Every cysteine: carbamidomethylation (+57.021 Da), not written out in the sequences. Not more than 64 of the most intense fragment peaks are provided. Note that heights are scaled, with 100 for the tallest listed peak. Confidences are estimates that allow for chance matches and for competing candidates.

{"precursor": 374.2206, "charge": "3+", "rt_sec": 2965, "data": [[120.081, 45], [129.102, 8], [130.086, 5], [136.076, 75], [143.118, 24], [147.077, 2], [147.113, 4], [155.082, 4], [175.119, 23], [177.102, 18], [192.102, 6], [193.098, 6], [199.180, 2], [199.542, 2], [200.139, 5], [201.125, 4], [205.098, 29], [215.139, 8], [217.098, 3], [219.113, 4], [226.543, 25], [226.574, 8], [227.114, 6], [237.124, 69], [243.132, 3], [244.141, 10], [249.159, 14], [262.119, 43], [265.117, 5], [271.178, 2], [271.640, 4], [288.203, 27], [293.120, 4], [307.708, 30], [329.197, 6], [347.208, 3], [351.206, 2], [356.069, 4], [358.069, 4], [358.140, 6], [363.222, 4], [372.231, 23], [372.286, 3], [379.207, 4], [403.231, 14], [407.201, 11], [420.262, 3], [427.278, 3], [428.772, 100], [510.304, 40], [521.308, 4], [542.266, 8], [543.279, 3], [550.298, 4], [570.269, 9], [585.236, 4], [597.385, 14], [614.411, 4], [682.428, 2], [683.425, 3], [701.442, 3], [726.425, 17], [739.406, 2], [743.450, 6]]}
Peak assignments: 175.119: y1; 288.203: y2; 614.411: y5; 307.708: y5^2+; 743.450: y6; 372.231: y6^2+; 428.772: y7^2+; 510.304: y8^2+; 265.117: b2; 271.178: y2-NH3; 427.278: y3-NH3; 597.385: y5-NH3; 726.425: y6-NH3; 363.222: y6-H2O^2+; 420.262: y7-NH3^2+; 237.124: a2; 215.139: int. IE-CO; 243.132: int. IE; 136.076: Y immonium
Interpretation: TYIEGLRLR
Certainty: 99%
PTMs: none
Formula: C50H85N15O14
Monoisotopic mass: 1119.6400 Da
Intensity explained: 54%
Protein match: Uncharacterized protein (Ferpe_1343, H9UD27)
Protein positions: 372-380
Neutral mass: 1119.640 Da
Stretches of unproven order: G5-R7

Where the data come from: The sample comes from Fervidobacterium pennivorans DSM 9078. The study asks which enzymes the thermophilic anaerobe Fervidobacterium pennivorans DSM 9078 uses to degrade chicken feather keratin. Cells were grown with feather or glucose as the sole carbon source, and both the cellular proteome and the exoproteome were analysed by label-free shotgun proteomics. The sample was digested using trypsin. Instrument of acquisition: Orbitrap Exploris 480.